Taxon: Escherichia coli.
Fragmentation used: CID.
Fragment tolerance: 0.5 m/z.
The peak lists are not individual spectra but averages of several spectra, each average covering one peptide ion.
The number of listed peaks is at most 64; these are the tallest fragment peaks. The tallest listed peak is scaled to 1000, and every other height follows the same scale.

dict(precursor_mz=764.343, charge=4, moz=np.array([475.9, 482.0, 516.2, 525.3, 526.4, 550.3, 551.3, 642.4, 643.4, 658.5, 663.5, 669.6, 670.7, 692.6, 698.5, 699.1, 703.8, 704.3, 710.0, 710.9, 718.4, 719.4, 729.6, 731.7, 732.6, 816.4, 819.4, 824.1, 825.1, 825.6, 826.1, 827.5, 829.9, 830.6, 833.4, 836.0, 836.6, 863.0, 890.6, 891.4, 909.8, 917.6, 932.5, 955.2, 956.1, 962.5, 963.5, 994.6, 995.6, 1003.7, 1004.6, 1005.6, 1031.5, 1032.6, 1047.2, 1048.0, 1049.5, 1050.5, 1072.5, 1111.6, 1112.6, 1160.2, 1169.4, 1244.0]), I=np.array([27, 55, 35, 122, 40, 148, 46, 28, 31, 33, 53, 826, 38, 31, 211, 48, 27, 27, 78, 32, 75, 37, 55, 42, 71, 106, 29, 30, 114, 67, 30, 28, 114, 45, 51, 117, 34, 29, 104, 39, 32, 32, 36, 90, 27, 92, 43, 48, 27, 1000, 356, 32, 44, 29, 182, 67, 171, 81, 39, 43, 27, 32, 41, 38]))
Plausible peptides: {"IHAEVPADESPEMTEGYEGFYHLASM(ox)K": "85%"}
Molecular formula: C134H196N32O46S2
Explained intensity: 63%
Protein: Peptidase T (pepT, P29745)
Residues: 241-267
Species: Escherichia coli
Order not shown by the fragments: I1-V5, P6-A7, T14-K27
Peak labels: 525.3 is b10++, 550.3 is b5, 551.3 is b5 M+1, 669.6 is y17+++, 698.5 is y18+++, 703.8 is b13++, 718.4 is b7, 719.4 is b7 M+1, 825.1 is y14++, 833.4 is b8, 836.0 is y22+++, 890.6 is y15++, 955.2 is y16++, 962.5 is b9, 963.5 is b9 M+1, 1003.7 is y17++, 1031.5 is b10-H2O, 1032.6 is b10-H2O M+1, 1047.2 is y18++, 1049.5 is b10, 1050.5 is b10 M+1, 1111.6 is y19++